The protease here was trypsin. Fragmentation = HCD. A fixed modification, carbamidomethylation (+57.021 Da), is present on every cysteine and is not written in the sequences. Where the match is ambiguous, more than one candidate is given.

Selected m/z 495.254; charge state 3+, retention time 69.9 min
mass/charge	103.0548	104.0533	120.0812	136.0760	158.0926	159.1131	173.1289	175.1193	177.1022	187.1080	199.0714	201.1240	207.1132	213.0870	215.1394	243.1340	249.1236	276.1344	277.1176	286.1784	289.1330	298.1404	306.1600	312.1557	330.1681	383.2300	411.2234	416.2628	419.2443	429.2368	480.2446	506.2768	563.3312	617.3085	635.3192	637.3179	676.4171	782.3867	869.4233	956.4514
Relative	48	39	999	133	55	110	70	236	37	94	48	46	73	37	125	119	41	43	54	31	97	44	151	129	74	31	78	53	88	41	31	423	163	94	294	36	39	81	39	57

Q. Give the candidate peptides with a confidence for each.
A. LESVVSSFESIMR (almost certain, 99%)

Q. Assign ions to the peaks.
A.
104.0533 immonium M
120.0812 immonium F
158.0926 y(1)-NH3
159.1131 internal SV-CO
173.1289 internal SI-CO
175.1193 y(1)
187.1080 internal SV
201.1240 internal SI
215.1394 a(2)
243.1340 b(2)
249.1236 internal FE-CO
277.1176 internal FE
286.1784 internal SVV
289.1330 y(2)-NH3
306.1600 y(2)
312.1557 b(3)-H2O
330.1681 b(3)
411.2234 b(4)-H2O
419.2443 y(3)
429.2368 b(4)
506.2768 y(4)
617.3085 y(5)-H2O
635.3192 y(5)
782.3867 y(6)
869.4233 y(7)
956.4514 y(8)

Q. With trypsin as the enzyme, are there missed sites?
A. Zero missed sites.